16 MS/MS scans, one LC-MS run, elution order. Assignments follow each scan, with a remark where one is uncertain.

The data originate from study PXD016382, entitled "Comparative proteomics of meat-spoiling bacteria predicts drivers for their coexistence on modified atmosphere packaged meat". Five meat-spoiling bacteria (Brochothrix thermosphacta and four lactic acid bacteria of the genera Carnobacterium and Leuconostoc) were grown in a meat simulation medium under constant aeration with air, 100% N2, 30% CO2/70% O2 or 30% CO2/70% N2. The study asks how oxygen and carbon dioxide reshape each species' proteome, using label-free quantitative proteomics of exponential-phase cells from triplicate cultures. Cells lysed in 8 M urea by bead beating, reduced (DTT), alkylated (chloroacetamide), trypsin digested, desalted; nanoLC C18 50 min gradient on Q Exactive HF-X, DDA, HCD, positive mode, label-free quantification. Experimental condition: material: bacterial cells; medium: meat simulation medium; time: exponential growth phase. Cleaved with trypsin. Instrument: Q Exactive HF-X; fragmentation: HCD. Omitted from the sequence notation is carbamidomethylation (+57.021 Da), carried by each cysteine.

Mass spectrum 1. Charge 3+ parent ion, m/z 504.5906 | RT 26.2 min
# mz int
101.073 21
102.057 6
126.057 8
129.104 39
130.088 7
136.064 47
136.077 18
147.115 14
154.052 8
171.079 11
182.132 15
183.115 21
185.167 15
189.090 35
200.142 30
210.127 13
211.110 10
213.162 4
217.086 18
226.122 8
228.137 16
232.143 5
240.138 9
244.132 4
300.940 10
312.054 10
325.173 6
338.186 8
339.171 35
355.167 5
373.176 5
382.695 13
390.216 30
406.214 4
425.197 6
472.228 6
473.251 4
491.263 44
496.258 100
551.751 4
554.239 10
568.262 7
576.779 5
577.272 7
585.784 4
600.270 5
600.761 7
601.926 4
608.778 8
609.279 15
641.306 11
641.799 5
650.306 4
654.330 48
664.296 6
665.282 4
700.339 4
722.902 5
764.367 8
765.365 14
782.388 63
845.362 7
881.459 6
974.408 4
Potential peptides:
  LVEKDYDDKGW[Oxidation]K (prob. 35%)
Fragment annotation:
- y1 +K, 147.12
- y3 +GW[Oxidation], 406.21
- y5²⁺ +DK, 325.17
- y6 +D, 764.37
- y9²⁺ +KDY, 585.78
- y10²⁺ +E, 650.31
- b2 +LV, 213.16
- y1-H2O, 129.10
- y1-NH3, 130.09
- y9-H2O²⁺, 576.78
- y9-NH3²⁺, 577.27
- a2, 185.17
- immonium E, 102.06
- immonium Y, 136.08

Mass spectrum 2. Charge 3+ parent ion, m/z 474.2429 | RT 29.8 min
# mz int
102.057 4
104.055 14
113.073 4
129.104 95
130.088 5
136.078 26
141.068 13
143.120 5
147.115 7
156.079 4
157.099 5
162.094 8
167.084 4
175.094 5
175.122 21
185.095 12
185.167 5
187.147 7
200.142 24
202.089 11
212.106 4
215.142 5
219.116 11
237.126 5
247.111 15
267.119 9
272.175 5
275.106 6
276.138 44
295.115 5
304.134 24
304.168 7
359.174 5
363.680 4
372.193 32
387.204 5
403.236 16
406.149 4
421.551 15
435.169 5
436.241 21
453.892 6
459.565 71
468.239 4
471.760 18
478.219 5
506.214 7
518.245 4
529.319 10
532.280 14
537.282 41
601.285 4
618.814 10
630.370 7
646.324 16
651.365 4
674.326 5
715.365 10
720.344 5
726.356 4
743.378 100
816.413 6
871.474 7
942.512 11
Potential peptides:
  TT[Dehydrated]YMAKPNEVER (prob. 55%)
  T[Dehydrated]TYMAKPNEVER (prob. 30%)
Same sequence; the site is what is uncertain.
Fragment annotation (best match):
- y1 +R, 175.12
- y2 +E, 304.17
- y3 +V, 403.24
- y4 +E, 532.28
- y5 +N, 646.32
- y6 +P, 743.38
- y6²⁺, 372.19
- y7 +K, 871.47
- y7²⁺, 436.24
- y8 +A, 942.51
- y8²⁺, 471.76
- y9²⁺ +M, 537.28
- y10²⁺ +Y, 618.81
- b2 +TT[Dehydrated], 185.10
- y6-NH3, 726.36
- y6-NH3²⁺, 363.68
- b2-H2O, 167.08
- a2, 157.10
- precursor-H2O³⁺, 468.24
- int. AK, 200.14
- int. PN, 212.11
- int. T[Dehydrated]Y-CO, 219.12
- int. T[Dehydrated]Y, 247.11
- int. YM-CO, 267.12
- int. YM, 295.12
- immonium E, 102.06
- immonium M, 104.06
- immonium Y, 136.08

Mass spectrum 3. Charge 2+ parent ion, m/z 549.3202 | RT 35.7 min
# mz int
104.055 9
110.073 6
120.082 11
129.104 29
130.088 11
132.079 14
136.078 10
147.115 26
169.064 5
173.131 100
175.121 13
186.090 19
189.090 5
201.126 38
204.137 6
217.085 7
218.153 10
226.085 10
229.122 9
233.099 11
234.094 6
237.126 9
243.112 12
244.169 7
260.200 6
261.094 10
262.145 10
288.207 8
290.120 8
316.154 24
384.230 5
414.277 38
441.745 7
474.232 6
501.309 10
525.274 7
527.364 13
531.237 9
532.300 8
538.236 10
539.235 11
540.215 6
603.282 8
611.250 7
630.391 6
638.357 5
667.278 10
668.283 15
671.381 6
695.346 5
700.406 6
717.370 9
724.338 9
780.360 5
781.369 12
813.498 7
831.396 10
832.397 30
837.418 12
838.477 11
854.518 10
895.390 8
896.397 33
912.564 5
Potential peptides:
  NQNNVLPVAK with an M+1 precursor (prob. 99%)
Calculated monoisotopic mass: 1095.6037 Da
Cleavages seen: 5 of 9
Order not fixed by the main ion series: N1-Q2, N3-V5, P7-V8
Fragment annotation:
- y1 +K, 147.12
- y2 +A, 218.15
- y4 +PV, 414.28
- y5 +L, 527.36
- y8 +NNV, 854.52
- b2 +NQ, 243.11
- y1-H2O, 129.10
- y1-NH3, 130.09
- y2-NH3, 201.13
- b2-NH3, 226.09

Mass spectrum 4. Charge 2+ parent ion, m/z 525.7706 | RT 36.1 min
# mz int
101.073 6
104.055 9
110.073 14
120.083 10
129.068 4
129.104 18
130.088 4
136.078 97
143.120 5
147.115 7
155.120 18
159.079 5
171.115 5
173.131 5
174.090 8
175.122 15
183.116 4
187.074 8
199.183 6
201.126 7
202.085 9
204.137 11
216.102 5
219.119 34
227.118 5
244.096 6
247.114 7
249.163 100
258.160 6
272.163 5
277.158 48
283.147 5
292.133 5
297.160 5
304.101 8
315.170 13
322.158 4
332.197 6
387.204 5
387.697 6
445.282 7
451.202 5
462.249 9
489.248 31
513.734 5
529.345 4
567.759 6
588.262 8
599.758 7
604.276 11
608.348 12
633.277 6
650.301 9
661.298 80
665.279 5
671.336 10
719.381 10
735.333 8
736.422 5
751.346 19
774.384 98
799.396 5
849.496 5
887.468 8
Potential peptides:
  YLIGN[Deamidated]GQER (prob. 99%)
Calculated monoisotopic mass: 1049.5142 Da
Cleavages seen: 6 of 8
Order not fixed by the main ion series: G6-E8
Fragment annotation:
- y1 +R, 175.12
- y4 +GQE, 489.25
- y5 +N[Deamidated], 604.28
- y6 +G, 661.30
- y7 +I, 774.38
- y7²⁺, 387.70
- y8 +L, 887.47
- b2 +YL, 277.16
- a2, 249.16
- int. IG-CO, 143.12
- int. IG, 171.12
- immonium Q, 101.07
- immonium Y, 136.08

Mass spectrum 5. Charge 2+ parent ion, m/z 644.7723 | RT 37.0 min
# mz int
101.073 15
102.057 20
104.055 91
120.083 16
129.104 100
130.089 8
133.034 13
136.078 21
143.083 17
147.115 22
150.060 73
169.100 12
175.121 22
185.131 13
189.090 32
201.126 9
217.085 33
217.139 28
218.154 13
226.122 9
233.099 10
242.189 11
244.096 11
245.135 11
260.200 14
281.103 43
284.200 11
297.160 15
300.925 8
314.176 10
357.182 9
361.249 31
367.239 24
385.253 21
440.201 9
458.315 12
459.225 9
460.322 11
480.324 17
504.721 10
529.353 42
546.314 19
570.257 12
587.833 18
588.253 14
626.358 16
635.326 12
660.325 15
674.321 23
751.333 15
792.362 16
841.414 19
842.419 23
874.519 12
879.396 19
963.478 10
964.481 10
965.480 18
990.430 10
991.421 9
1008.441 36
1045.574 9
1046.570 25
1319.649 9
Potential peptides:
  SENKEYQEMM (prob. 99%)
Calculated monoisotopic mass: 1287.5111 Da
Cleavages seen: 6 of 9
Termini: one end was not made by the enzyme
Order not fixed by the main ion series: S1-E2, N3-K4, E5-Y6
Fragment annotation:
- y1 +M, 150.06
- y2 +M, 281.10
- b2 +SE, 217.09
- b4 +NK, 459.23
- b6 +EY, 751.33
- b7 +Q, 879.40
- b7²⁺, 440.20
- b8 +E, 1008.44
- b8²⁺, 504.72
- b5-H2O, 570.26
- b8-H2O, 990.43
- b8-NH3, 991.42
- a2, 189.09
- immonium Q, 101.07
- immonium E, 102.06
- immonium M, 104.06
- immonium Y, 136.08

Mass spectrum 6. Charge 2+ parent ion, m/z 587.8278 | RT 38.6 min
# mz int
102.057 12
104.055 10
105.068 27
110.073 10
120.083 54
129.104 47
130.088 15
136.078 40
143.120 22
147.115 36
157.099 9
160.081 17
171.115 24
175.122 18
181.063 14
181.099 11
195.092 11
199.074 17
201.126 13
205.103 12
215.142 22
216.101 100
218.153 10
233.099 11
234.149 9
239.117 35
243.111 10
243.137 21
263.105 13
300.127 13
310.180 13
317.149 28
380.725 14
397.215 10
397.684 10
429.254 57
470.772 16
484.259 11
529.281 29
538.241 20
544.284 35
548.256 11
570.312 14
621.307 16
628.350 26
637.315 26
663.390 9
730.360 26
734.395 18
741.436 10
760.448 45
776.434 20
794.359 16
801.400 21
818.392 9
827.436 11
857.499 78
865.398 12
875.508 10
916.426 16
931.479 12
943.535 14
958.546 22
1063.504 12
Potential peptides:
  SQTPPGAVFAAK with an M+1 precursor (prob. 99%)
Calculated monoisotopic mass: 1172.6190 Da
Cleavages seen: 6 of 11
Order not fixed by the main ion series: S1-Q2, G6-A10
Fragment annotation:
- y1 +K, 147.12
- y2 +A, 218.15
- y7, 663.39
- y8 +P, 760.45
- y8²⁺, 380.73
- y9 +P, 857.50
- y9²⁺, 429.25
- y10 +T, 958.55
- b2 +SQ, 216.10
- b3 +T, 317.15
- y1-H2O, 129.10
- y1-NH3, 130.09
- y2-NH3, 201.13
- y10-H2O²⁺, 470.77
- b2-NH3, 199.07
- b3-NH3, 300.13
- b7-H2O, 621.31
- immonium F, 120.08

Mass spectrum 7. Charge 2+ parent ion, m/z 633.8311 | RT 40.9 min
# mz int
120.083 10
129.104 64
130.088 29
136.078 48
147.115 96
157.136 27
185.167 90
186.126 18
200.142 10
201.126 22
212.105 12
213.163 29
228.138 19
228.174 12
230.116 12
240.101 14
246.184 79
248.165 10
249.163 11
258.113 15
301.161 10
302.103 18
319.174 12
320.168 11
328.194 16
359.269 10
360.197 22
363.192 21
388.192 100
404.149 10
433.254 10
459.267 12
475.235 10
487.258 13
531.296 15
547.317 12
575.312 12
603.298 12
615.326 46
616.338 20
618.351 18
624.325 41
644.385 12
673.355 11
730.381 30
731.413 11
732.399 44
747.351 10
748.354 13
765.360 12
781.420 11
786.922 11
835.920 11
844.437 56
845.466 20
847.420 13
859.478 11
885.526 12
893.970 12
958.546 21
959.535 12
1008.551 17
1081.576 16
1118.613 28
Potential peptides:
  QEYINAALSEK with an M+1 precursor (prob. 99%)
Calculated monoisotopic mass: 1264.6299 Da
Cleavages seen: 6 of 10
Order not fixed by the main ion series: Q1-E2, Y3-I4, A7-L8, S9-E10
Fragment annotation:
- y1 +K, 147.12
- y3 +SE, 363.19
- y5 +AL, 547.32
- y6 +A, 618.35
- y7 +N, 732.40
- y9 +YI, 1008.55
- b2 +QE, 258.11
- y1-H2O, 129.10
- y1-NH3, 130.09
- b2-H2O, 240.10
- b3-NH3, 404.15
- a2, 230.12
- precursor-H2O²⁺, 624.33
- immonium Y, 136.08

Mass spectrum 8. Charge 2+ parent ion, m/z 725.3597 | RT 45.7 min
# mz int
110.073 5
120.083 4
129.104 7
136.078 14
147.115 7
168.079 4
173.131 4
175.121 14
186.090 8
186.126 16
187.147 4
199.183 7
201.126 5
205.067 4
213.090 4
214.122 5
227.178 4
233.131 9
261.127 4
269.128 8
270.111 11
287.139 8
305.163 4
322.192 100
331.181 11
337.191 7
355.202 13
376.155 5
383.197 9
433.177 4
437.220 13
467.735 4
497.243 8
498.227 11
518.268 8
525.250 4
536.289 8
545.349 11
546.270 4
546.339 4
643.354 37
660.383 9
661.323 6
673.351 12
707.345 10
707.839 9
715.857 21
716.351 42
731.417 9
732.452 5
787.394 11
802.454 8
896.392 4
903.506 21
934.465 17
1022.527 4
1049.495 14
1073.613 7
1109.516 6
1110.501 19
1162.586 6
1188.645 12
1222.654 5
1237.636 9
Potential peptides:
  QGTLDFNHVDFR with an M+1 precursor (prob. 99%)
Calculated monoisotopic mass: 1447.6844 Da
Cleavages seen: 10 of 11
Order not fixed by the main ion series: Q1-G2
Fragment annotation:
- y1 +R, 175.12
- y2 +F, 322.19
- y3 +D, 437.22
- y4 +V, 536.29
- y5 +H, 673.35
- y6 +N, 787.39
- y7 +F, 934.47
- y7²⁺, 467.74
- y8 +D, 1049.50
- y8²⁺, 525.25
- y9 +L, 1162.59
- b2 +QG, 186.09
- b3 +T, 287.14
- y2-NH3, 305.16
- b2-H2O, 168.08
- b3-H2O, 269.13
- b3-NH3, 270.11
- b4-NH3, 383.20
- b5-H2O, 497.24
- b5-NH3, 498.23
- b10-H2O, 1109.52
- b10-NH3, 1110.50
- precursor-H2O²⁺, 715.86
- precursor-NH3²⁺, 716.35
- immonium H, 110.07
- immonium F, 120.08

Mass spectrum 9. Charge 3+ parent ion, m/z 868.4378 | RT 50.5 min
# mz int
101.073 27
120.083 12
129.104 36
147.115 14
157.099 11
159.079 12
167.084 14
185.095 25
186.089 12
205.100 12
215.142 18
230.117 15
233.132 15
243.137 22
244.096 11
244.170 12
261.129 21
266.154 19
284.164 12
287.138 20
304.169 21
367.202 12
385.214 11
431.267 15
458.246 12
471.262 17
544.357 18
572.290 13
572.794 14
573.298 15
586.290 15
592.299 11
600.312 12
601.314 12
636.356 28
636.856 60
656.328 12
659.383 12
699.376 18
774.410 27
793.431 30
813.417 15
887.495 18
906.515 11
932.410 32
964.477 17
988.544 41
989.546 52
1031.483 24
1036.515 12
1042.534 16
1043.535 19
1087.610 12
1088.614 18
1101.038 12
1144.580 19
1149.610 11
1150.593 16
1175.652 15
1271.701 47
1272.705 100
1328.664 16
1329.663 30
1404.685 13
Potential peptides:
  ELIKNEDSPATPYIVGAYEDSYK with an M+1 precursor (prob. 55%)
Fragment annotation:
- y1 +K, 147.12
- y8, 932.41
- y9 +V, 1031.48
- y12 +PYI, 1404.69
- b2 +EL, 243.14
- y1-H2O, 129.10
- a2, 215.14

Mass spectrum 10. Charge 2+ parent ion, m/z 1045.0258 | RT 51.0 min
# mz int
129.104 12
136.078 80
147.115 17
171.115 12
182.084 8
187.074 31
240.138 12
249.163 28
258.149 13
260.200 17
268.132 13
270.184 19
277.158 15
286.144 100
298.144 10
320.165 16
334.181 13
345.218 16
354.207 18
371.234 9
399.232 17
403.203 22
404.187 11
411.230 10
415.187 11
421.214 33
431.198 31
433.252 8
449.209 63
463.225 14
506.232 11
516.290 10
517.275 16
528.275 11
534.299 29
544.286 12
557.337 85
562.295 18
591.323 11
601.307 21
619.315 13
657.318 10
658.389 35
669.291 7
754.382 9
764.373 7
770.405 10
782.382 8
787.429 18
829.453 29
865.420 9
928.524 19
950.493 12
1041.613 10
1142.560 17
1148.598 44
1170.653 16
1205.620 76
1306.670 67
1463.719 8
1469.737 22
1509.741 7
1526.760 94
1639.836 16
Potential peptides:
  EGVYIGYTGPTYETPAEIK with an M+1 precursor (prob. 99%)
Calculated monoisotopic mass: 2087.0099 Da
Cleavages seen: 14 of 18
Order not fixed by the main ion series: E1-G2, P10-T11, P15-E17
Fragment annotation:
- y1 +K, 147.12
- y2 +I, 260.20
- y5 +PAE, 557.34
- y6 +T, 658.39
- y7 +E, 787.43
- y8 +Y, 950.49
- y10 +PT, 1148.60
- y11 +G, 1205.62
- y12 +T, 1306.67
- y13 +Y, 1469.74
- y14 +G, 1526.76
- y15 +I, 1639.84
- b2 +EG, 187.07
- b3 +V, 286.14
- b4 +Y, 449.21
- b5 +I, 562.30
- b6 +G, 619.32
- b7 +Y, 782.38
- y1-H2O, 129.10
- y3-H2O, 371.23
- y7-NH3, 770.41
- y9-H2O²⁺, 517.28
- y14-NH3, 1509.74
- b3-H2O, 268.13
- b4-H2O, 431.20
- b5-H2O, 544.29
- b6-H2O, 601.31
- b7-H2O, 764.37
- b8-H2O, 865.42
- a3, 258.15
- a4, 421.21
- a5, 534.30
- a6, 591.32
- a7, 754.38
- int. IG, 171.12
- int. YI-CO, 249.16
- int. YI, 277.16
- int. PAE, 298.14
- int. GVY, 320.17
- int. YIG, 334.18
- int. PAEI, 411.23
- int. GVYI, 433.25
- immonium Y, 136.08

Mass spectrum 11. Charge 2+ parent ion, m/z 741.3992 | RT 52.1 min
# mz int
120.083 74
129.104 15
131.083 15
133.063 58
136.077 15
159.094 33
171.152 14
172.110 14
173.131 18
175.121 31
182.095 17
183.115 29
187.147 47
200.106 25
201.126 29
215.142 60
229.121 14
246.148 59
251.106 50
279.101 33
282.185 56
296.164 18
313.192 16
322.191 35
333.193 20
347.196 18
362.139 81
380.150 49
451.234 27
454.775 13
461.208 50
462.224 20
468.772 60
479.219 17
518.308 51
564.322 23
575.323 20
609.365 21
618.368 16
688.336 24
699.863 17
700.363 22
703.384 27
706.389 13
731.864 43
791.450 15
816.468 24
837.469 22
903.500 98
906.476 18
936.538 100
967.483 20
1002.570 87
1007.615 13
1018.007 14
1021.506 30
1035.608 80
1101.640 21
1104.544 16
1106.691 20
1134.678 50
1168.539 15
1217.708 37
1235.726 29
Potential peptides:
  DYTVVSLQLETGR with an M+1 precursor (prob. 99%)
Calculated monoisotopic mass: 1479.7569 Da
Cleavages seen: 9 of 12
Order not fixed by the main ion series: D1-Y2, L9-E10, T11-G12
Fragment annotation:
- y1 +R, 175.12
- y3 +TG, 333.19
- y5 +LE, 575.32
- y6 +Q, 703.38
- y7 +L, 816.47
- y8 +S, 903.50
- y9 +V, 1002.57
- y10 +V, 1101.64
- b2 +DY, 279.10
- b3 +T, 380.15
- b4 +V, 479.22
- b8, 906.48
- b3-H2O, 362.14
- b4-H2O, 461.21
- a2, 251.11
- immonium Y, 136.08

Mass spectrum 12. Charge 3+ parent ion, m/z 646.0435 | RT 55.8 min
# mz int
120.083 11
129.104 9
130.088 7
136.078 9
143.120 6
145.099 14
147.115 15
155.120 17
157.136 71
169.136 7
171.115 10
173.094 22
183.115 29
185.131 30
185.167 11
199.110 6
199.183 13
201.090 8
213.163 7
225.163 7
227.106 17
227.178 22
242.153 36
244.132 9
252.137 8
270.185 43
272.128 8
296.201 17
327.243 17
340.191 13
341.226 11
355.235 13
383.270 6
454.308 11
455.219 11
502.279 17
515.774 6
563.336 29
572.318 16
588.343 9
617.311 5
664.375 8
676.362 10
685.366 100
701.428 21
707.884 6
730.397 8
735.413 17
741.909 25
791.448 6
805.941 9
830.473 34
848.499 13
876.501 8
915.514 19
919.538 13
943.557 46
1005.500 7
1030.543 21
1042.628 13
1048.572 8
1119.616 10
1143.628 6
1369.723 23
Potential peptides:
  AIGLVIPELN[Deamidated]GKLDGAAQR (prob. 99%)
Calculated monoisotopic mass: 1935.0789 Da
Cleavages seen: 11 of 18
Order not fixed by the main ion series: A1-I2, P7-E8, G11-K12, G15-R19
Fragment annotation:
- y5, 502.28
- y6 +D, 617.31
- y7 +L, 730.40
- y9 +GK, 915.51
- y10 +N[Deamidated], 1030.54
- y10²⁺, 515.77
- y11 +L, 1143.63
- y11²⁺, 572.32
- y13 +PE, 1369.72
- y13²⁺, 685.37
- y14²⁺ +I, 741.91
- y15²⁺ +V, 791.45
- y17²⁺ +GL, 876.50
- b2 +AI, 185.13
- b3 +G, 242.15
- b4 +L, 355.24
- b5 +V, 454.31
- y13-H2O²⁺, 676.36
- a2, 157.14
- a4, 327.24
- int. IG-CO, 143.12
- int. IG, 171.12
- int. LV-CO, 185.17
- int. PE-CO, 199.11
- int. LV, 213.16
- int. PE, 227.11
- int. GLV, 270.19
- int. IPE, 340.19
- int. IGLV, 383.27
- int. PELN[Deamidated], 455.22

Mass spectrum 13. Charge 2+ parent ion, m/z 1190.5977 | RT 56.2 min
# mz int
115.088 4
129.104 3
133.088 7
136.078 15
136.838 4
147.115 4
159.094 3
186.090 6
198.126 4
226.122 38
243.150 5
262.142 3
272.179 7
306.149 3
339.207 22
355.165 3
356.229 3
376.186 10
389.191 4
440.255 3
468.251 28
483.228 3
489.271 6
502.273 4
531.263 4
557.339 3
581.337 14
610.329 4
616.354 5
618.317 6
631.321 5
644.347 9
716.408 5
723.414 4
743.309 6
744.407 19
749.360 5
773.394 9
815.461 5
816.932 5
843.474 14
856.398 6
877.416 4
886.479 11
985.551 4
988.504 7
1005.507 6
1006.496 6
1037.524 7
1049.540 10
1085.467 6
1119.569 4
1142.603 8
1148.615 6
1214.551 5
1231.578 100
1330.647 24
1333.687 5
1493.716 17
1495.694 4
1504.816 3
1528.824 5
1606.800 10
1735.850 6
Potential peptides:
  AAYPQLELYVPQEQMEINDK with an M+1 precursor (prob. 99%)
Calculated monoisotopic mass: 2378.1464 Da
Cleavages seen: 14 of 19
Order not fixed by the main ion series: A1-Y3, P4-Q5, P11-E13
Fragment annotation:
- y1 +K, 147.12
- y2 +D, 262.14
- y3 +N, 376.19
- y4 +I, 489.27
- y5 +E, 618.32
- y6 +M, 749.36
- y7 +Q, 877.42
- y10 +PQE, 1231.58
- y11 +V, 1330.65
- y12 +Y, 1493.72
- y13 +L, 1606.80
- y14 +E, 1735.85
- y17²⁺ +PQL, 1037.52
- b3 +AAY, 306.15
- b5 +PQ, 531.26
- b6 +L, 644.35
- b7 +E, 773.39
- b8 +L, 886.48
- b9 +Y, 1049.54
- b10 +V, 1148.62
- y1-H2O, 129.10
- y10-NH3, 1214.55
- a2, 115.09
- a6, 616.35
- int. PQ-CO, 198.13
- int. PQ, 226.12
- int. PQL, 339.21
- int. PQE, 355.17
- int. PQLE, 468.25
- int. PQEQ, 483.23
- int. YPQL, 502.27
- int. PQLEL, 581.34
- int. PQEQME, 743.31
- int. PQLELY, 744.41
- immonium Y, 136.08

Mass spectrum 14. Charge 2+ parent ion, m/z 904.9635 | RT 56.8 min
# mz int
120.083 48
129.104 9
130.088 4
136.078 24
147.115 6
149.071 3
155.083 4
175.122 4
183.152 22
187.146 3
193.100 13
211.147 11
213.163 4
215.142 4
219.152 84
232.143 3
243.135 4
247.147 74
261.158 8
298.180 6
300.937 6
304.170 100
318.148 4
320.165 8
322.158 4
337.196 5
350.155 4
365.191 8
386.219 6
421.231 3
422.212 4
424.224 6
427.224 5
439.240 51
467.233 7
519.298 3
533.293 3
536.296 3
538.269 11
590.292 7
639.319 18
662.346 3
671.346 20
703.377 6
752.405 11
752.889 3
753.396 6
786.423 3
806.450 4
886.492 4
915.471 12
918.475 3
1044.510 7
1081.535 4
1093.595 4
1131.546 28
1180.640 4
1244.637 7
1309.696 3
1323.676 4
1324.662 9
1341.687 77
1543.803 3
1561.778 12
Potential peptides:
  FVGYPISEYLTNYNK with an M+1 precursor (prob. 99%)
Calculated monoisotopic mass: 1806.8829 Da
Cleavages seen: 13 of 14
Order not fixed by the main ion series: F1-V2
Fragment annotation:
- y1 +K, 147.12
- y2 +N, 261.16
- y3 +Y, 424.22
- y4 +N, 538.27
- y5 +T, 639.32
- y6 +L, 752.41
- y7 +Y, 915.47
- y8 +E, 1044.51
- y9 +S, 1131.55
- y10 +I, 1244.64
- y11 +P, 1341.69
- y11²⁺, 671.35
- y13 +GY, 1561.78
- b2 +FV, 247.15
- b3 +G, 304.17
- b4 +Y, 467.23
- y1-H2O, 129.10
- y1-NH3, 130.09
- y11-H2O, 1323.68
- y11-NH3, 1324.66
- y11-H2O²⁺, 662.35
- a2, 219.15
- a4, 439.24
- int. PI-CO, 183.15
- int. LT-CO, 187.15
- int. PI, 211.15
- int. LT, 215.14
- int. PIS, 298.18
- int. GYP, 318.15
- int. VGY, 320.17
- int. PISE, 427.22
- int. PISEY, 590.29
- int. PISEYL, 703.38
- immonium F, 120.08
- immonium Y, 136.08

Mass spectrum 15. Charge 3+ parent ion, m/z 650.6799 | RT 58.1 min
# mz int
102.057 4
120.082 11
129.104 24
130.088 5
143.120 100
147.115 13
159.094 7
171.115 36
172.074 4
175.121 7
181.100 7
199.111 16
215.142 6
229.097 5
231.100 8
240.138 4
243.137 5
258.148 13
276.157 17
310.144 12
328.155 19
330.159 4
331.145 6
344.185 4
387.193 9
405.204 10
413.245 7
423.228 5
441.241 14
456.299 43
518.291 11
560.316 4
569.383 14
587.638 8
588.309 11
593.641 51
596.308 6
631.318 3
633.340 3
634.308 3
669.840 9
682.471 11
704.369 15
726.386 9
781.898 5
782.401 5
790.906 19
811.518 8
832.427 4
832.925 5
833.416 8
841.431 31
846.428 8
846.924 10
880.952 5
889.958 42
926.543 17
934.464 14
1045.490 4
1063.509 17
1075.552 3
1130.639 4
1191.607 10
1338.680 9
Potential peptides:
  GLPTEIFKETEWLEEK with an M+1 precursor (prob. 99%)
Calculated monoisotopic mass: 1947.9830 Da
Cleavages seen: 14 of 15
Order not fixed by the main ion series: G1-L2
Fragment annotation:
- y1 +K, 147.12
- y2 +E, 276.16
- y3 +E, 405.20
- y4 +L, 518.29
- y5 +W, 704.37
- y6 +E, 833.42
- y7 +T, 934.46
- y8 +E, 1063.51
- y9 +K, 1191.61
- y9²⁺, 596.31
- y10 +F, 1338.68
- y10²⁺, 669.84
- y11²⁺ +I, 726.39
- y12²⁺ +E, 790.91
- y13²⁺ +T, 841.43
- y14²⁺ +P, 889.96
- y14³⁺, 593.64
- b2 +GL, 171.12
- y1-H2O, 129.10
- y1-NH3, 130.09
- y2-H2O, 258.15
- y3-H2O, 387.19
- y8-H2O, 1045.49
- y12-H2O²⁺, 781.90
- y13-H2O²⁺, 832.43
- y13-NH3²⁺, 832.93
- y14-H2O²⁺, 880.95
- a2, 143.12
- int. PT-H2O, 181.10
- int. PT, 199.11
- int. EI-CO, 215.14
- int. TE, 231.10
- int. EI, 243.14
- int. PTE-H2O, 310.14
- int. PTE, 328.16
- int. TEI, 344.19
- int. LPTE, 441.24
- int. PTEIF, 588.31
- immonium E, 102.06
- immonium F, 120.08
- immonium W, 159.09
- y12-H2O²⁺ isotope, 782.40

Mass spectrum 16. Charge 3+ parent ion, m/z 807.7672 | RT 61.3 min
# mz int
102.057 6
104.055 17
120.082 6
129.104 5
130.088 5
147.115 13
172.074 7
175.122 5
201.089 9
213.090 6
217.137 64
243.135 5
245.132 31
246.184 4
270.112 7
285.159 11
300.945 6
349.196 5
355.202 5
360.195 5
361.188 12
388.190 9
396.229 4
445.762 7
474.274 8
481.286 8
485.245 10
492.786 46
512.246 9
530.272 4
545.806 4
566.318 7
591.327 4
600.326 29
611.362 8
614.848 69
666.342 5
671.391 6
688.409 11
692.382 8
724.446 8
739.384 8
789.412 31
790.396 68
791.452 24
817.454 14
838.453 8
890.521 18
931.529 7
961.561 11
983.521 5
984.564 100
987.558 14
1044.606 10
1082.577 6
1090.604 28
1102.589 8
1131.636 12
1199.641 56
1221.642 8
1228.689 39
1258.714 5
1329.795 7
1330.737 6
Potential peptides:
  LAHLEQVVAEMPDGLETIIGER with an M+1 precursor (prob. 99%)
Calculated monoisotopic mass: 2419.2417 Da
Cleavages seen: 13 of 21
Order not fixed by the main ion series: L1-Q6, G14-L15, T17-I18, G20-E21
Fragment annotation:
- y1 +R, 175.12
- y3 +GE, 361.19
- y4 +I, 474.27
- y6 +TI, 688.41
- y7 +E, 817.45
- y9 +GL, 987.56
- y10 +D, 1102.59
- y11 +P, 1199.64
- y11²⁺, 600.33
- b6, 692.38
- b7 +V, 791.45
- b7²⁺, 396.23
- b8 +V, 890.52
- b8²⁺, 445.76
- b9 +A, 961.56
- b9²⁺, 481.29
- b10 +E, 1090.60
- b10²⁺, 545.81
- b11 +M, 1221.64
- int. PDG, 270.11
- int. PDGLE, 512.25
- immonium E, 102.06
- immonium M, 104.06